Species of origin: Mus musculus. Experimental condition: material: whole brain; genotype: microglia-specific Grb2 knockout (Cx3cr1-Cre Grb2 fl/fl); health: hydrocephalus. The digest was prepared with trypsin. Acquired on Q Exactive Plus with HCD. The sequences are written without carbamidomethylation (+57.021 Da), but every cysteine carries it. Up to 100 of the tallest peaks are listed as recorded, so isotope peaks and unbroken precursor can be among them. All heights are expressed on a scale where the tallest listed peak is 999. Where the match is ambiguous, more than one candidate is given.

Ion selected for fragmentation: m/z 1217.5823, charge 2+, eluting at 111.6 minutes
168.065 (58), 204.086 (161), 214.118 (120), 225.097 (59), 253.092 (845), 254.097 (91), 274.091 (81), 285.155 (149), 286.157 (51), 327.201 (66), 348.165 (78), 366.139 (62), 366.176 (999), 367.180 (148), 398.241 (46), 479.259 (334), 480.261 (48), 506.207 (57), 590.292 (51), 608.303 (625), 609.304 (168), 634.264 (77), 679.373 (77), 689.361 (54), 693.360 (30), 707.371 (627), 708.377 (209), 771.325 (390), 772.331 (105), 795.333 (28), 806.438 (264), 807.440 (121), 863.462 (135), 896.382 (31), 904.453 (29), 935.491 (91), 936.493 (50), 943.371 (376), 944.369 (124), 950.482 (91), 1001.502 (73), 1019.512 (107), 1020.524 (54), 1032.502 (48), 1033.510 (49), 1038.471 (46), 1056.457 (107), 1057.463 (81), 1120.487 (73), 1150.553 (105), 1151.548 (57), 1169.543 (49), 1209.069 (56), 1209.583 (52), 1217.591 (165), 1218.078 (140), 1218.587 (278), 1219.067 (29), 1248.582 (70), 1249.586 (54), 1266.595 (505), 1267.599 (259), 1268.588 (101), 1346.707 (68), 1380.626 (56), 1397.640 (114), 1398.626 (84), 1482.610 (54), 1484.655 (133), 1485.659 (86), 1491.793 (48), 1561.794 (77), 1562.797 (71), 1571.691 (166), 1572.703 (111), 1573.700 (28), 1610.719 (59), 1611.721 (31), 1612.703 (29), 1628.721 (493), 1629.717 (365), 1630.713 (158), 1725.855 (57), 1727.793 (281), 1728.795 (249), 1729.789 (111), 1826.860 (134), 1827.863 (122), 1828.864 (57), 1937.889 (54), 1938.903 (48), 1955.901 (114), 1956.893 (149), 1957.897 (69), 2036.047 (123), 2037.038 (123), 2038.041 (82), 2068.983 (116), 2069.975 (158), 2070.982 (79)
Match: DHIIEVVGSSMPLIGDHQDEDK, confident
Molecular formula: C103H164N28O38S | Theoretical neutral mass: 2433.1482 Da | Matched intensity: 80% | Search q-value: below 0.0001 | Source protein: Synapsin-1 (Syn1, O88935) | Location: 382-403 | Measured neutral mass: 2433.150 Da | Stretches of unproven order: D1-H2, G15-D16, D19-K22
Peak identities:
506.207  y4
634.264  y5
771.325  y6
943.371  y8
1056.457  y9
1169.543  y10
1266.595  y11
1397.640  y12
1484.655  y13
1571.691  y14
1628.721  y15
1727.793  y16
1826.860  y17
1955.901  y18
2068.983  y19
253.092  b2
366.176  b3
479.259  b4
608.303  b5
707.371  b6
806.438  b7
863.462  b8
950.482  b9
1491.793  b14
1248.582  y11-H2O
1380.626  y12-NH3
1610.719  y15-H2O
1937.889  y18-H2O
348.165  b3-H2O
590.292  b5-H2O
689.361  b6-H2O
1019.512  b10-H2O
1150.553  b11-H2O
225.097  a2
679.373  a6
1209.069  prec-NH3++
254.097  b2 iso1
367.180  b3 iso1
480.261  b4 iso1
609.304  b5 iso1
708.377  b6 iso1
772.331  y6 iso1
807.440  b7 iso1
944.369  y8 iso1
1020.524  b10-H2O iso1
1057.463  y9 iso1
1151.548  b11-H2O iso1
1249.586  y11-H2O iso1
1267.599  y11 iso1
1485.659  y13 iso1
1572.703  y14 iso1
1573.700  y14 iso2
1611.721  y15-H2O iso1
1629.717  y15 iso1
1630.713  y15 iso2
1728.795  y16 iso1
1729.789  y16 iso2
1827.863  y17 iso1
1828.864  y17 iso2
1938.903  y18-H2O iso1
1956.893  y18 iso1
1957.897  y18 iso2
2069.975  y19 iso1
2070.982  y19 iso2